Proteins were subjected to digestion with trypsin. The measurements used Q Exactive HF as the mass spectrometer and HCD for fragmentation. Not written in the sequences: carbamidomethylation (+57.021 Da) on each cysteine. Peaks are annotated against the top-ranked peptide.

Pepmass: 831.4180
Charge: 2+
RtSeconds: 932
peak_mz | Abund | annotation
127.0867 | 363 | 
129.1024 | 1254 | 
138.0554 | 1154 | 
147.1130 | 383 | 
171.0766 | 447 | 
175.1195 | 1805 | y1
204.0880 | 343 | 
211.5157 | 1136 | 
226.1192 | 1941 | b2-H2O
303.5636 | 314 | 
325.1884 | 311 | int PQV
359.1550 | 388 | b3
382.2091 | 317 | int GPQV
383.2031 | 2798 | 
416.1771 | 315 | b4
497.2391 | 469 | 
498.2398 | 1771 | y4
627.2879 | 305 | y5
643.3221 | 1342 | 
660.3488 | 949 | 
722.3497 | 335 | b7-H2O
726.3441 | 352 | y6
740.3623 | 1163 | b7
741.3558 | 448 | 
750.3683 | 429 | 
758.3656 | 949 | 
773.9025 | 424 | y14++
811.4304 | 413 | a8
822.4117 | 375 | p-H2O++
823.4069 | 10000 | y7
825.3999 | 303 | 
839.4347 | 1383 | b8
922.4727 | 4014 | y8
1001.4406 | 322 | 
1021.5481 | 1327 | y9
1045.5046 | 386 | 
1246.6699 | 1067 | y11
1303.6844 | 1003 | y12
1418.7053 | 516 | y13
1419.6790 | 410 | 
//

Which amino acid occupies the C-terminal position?
Arginine (R)

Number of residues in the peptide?
Peptide length = 15 residues.

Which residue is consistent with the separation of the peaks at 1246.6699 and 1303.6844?
Between the peaks lies a gap of 57.0145, matching glycine (G), for which the residue mass is 57.0215.

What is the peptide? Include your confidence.
DKDGPQVVPVEGHER
How sure: near certain, 99%